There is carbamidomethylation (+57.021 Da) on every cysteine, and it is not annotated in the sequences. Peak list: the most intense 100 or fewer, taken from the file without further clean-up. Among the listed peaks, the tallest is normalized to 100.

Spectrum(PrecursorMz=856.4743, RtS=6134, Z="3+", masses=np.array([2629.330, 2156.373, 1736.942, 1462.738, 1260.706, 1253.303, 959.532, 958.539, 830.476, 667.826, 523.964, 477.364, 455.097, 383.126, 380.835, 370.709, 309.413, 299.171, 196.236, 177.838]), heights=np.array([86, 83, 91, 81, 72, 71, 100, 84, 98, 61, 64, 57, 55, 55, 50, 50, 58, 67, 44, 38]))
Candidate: ALNVLDNVLDQLTSIQINSLVER
Probability correct: 0.60
Precursor neutral mass: 2566.401 Da
Assignments: 299.171 is b3, 830.476 is y7, 958.539 is y8

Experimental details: Digestion: trypsin. Note that fragmentation was by HCD.